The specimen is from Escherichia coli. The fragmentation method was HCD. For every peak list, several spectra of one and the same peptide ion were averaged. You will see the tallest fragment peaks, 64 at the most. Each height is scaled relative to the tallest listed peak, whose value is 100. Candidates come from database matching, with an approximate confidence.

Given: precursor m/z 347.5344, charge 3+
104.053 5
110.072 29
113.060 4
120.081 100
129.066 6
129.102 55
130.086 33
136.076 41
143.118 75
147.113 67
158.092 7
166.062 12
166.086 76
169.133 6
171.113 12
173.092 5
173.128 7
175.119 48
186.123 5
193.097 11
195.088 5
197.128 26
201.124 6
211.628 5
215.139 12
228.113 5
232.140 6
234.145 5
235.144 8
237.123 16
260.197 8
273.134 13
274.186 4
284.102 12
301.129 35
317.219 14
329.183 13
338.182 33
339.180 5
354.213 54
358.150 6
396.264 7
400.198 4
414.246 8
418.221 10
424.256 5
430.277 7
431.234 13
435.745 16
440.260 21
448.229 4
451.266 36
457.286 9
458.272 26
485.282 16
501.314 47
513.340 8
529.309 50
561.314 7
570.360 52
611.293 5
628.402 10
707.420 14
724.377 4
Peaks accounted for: y1 at 147.113; y2 at 260.197; y3 at 317.219; y5 at 513.340; y6 at 570.360; y7 at 707.420; y7 2+ at 354.213; y8 2+ at 435.745; y9 2+ at 485.282; b2 at 171.113; b7 at 724.377; y1-H2O at 129.102; y1-NH3 at 130.086; a2 at 143.118; internal-YHG at 358.150; internal-VYH at 400.198; imm H at 110.072; imm Y at 136.076
ID: AVYHGPVGLK [0.99]
Formula: C49H77N13O12; Calculated mass: 1039.5815 Da; Matched intensity: 40%; Cleavages seen: 8 of 9; Protein match: Glycine dehydrogenase (decarboxylating) (gcvP, P33195); Position in protein: 349-358; Organism: Escherichia coli; Order not fixed by the main ion series: P6-V7